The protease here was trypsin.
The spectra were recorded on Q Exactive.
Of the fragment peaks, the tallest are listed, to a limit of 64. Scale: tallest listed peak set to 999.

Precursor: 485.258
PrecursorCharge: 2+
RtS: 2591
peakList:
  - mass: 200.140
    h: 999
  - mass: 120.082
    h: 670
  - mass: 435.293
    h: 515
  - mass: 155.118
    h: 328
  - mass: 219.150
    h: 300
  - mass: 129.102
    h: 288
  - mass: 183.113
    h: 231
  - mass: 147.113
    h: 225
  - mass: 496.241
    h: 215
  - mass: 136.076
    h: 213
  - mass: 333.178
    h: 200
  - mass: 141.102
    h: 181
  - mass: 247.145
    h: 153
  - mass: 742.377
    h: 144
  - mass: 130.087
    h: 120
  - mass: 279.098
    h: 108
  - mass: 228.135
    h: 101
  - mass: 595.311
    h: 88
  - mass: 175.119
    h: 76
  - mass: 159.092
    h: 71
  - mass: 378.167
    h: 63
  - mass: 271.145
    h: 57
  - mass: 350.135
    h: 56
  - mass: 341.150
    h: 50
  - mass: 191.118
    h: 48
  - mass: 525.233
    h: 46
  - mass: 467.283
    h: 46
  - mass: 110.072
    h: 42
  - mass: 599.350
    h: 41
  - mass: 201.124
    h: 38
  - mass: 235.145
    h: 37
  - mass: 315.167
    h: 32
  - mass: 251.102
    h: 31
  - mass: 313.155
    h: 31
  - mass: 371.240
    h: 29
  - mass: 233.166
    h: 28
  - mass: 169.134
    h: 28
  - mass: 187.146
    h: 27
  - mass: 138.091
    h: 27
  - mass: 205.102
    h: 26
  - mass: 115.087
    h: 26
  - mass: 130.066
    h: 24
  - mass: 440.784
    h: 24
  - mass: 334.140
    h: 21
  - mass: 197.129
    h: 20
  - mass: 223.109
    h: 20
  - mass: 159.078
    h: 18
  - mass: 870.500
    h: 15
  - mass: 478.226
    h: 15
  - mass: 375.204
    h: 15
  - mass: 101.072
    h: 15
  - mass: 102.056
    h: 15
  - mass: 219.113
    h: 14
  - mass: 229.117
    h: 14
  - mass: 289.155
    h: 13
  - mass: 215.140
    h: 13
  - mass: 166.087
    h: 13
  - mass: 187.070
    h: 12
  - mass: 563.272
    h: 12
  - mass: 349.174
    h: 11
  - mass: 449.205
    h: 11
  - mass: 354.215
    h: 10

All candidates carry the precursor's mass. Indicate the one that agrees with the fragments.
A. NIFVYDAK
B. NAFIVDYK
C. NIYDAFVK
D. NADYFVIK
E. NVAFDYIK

NIFVYDAK (A).

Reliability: 0.98
Annotated peaks: 120.082 imm(F), 129.102 y(1)-H2O, 130.087 y(1)-NH3, 136.076 imm(Y), 147.113 y(1), 159.078 int. DA-CO, 187.070 int. DA, 200.140 a(2), 201.124 y(2)-NH3, 219.150 int. FV-CO, 228.135 b(2), 247.145 int. FV, 251.102 int. YD-CO, 279.098 int. YD, 289.155 y(5)-H2O++, 315.167 y(3)-H2O, 333.178 y(3), 350.135 int. YDA, 375.204 b(3), 378.167 int. VYD, 449.205 int. VYDA, 478.226 y(4)-H2O, 496.241 y(4), 525.233 int. FVYD, 595.311 y(5), 742.377 y(6)